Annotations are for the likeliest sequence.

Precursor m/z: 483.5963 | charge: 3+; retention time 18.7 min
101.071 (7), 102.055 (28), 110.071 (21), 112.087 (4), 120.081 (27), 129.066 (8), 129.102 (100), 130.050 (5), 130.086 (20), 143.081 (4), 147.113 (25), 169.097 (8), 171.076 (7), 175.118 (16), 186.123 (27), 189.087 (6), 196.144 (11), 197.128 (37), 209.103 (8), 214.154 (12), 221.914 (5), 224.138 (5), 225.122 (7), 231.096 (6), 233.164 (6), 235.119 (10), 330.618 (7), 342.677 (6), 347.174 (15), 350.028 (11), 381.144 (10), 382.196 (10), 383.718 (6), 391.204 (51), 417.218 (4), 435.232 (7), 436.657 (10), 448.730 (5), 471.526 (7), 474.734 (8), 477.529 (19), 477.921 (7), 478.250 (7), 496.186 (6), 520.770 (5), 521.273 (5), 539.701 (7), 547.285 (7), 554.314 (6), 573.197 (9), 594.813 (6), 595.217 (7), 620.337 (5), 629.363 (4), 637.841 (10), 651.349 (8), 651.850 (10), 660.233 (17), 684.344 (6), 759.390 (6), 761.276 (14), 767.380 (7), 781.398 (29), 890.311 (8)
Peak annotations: 147.113 is y1; 594.813 is y9^2; 651.349 is y10^2; 554.314 is b4; 520.770 is b8^2; 651.850 is b10^2; 129.102 is y1-18; 130.086 is y1-17; 233.164 is a2; 477.921 is parent-17^3; 101.071 is imm(Q); 110.071 is imm(H); 112.087 is imm(R-17); 120.081 is imm(F); 521.273 is b8^2 isotope
Proposed peptides: {"FIRHQSDRYVK": "99%"}
Modified residues: none
Chemical formula: C65H101N21O17
Precursor error: -0.9 ppm
Matched intensity: 32%
Cleavages seen: 5 of 10
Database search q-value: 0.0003
Protein: Large ribosomal subunit protein eL32 (RPL32, P62910)
Location: 20-30
Protein's organism: Homo sapiens
Order not shown by the fragments: R3-H4, Q5-R8, Y9-V10

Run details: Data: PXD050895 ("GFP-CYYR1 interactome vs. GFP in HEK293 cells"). The origin of the sample is Homo sapiens. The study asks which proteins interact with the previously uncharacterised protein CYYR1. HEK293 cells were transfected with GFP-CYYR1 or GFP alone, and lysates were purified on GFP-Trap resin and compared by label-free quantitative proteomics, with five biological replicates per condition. The sample: strain: HEK293; material: cell lysate; extract: GFP-Trap affinity pull-down. Digestion enzyme: trypsin. Data were collected with HCD fragmentation on Q Exactive HF-X.